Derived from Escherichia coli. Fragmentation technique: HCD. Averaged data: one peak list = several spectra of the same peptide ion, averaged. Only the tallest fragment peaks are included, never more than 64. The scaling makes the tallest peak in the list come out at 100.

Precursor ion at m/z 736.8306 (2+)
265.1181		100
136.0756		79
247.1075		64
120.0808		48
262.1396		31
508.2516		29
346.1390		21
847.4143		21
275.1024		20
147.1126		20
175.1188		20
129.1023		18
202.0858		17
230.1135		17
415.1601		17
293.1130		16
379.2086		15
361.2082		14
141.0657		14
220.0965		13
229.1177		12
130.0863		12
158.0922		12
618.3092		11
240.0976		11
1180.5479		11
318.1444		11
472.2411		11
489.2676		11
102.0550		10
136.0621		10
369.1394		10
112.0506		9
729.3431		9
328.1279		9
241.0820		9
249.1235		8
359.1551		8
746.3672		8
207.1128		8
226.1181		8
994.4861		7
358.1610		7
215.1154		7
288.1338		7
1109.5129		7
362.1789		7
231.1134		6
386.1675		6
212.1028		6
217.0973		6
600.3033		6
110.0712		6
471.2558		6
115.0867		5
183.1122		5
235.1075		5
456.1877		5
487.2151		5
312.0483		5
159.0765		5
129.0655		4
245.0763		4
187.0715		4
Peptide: EYAS(fo)FTQEQVDK 0.99
Modified residues: formylation on S4
Theoretical neutral mass: 1471.6467 Da
Intensity explained: 62%
Backbone bonds with an ion: 10 of 11
Protein's organism: Escherichia coli
Stretches of unproven order: E1-Y2
Peaks accounted for: a(1) (102.0550), imm. F (120.0808), y(1)-18 (129.1023), y(1)-17 (130.0863), imm. Y (136.0756), y(1) (147.1126), int AS(fo)-28 (159.0765), int AS(fo) (187.0715), int YA-28 (207.1128), int TQ-18 (212.1028), int TQ (230.1135), int FT-18 (231.1134), int YA (235.1075), int FT (249.1235), y(2) (262.1396), a(2) (265.1181), b(2)-18 (275.1024), b(2) (293.1130), b(3)-18 (346.1390), int TQE (359.1551), y(3) (361.2082), int QEQ (386.1675), y(4)-18 (471.2558), y(4)-17 (472.2411), int TQEQ (487.2151), y(4) (489.2676), y(5)-18 (600.3033), y(5) (618.3092), y(6)-17 (729.3431), y(6) (746.3672), y(7) (847.4143), y(8) (994.4861), y(9) (1109.5129), y(10) (1180.5479)